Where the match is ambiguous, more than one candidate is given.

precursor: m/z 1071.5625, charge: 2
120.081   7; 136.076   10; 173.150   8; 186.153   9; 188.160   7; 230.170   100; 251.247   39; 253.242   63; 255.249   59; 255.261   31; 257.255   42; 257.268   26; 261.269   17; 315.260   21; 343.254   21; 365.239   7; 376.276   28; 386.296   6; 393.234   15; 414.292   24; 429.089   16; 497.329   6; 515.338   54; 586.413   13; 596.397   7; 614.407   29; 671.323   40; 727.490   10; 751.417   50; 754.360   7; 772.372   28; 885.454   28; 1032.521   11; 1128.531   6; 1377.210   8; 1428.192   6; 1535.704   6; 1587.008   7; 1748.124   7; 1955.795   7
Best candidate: (tmt)-YYDTIFYPVPYDK(tmt)
Conf.: very high, 99%
PTMs: a TMT 6/10/11-plex tag on the N-terminus and a TMT 6/10/11-plex tag on K13 | Calculated mass: 2141.1127 Da | Error: -1.0 ppm | Share of listed intensity explained: 37% | Backbone bonds with an ion: 7 of 12 | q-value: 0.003 | Neutral mass: 2141.110 Da
Interpreted peaks:
  376.276 y1
  751.417 y4
  393.234 b1
  671.323 b3
  772.372 b4
  885.454 b5
  1032.521 b6
  754.360 b4-H2O
  365.239 a1
  120.081 imm F
  136.076 imm Y
  230.170 tag ion

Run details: Biological source: Cyprinodon variegatus. Sample conditions: run type: fraction series; material: liver; sex: male; TMT mix: 5 ethinyl estradiol 100 ng/L pools and 5 solvent control (DMSO) pools; time: 7 days exposure. The peptides come from proteins digested with trypsin. Measured on LTQ Orbitrap Elite.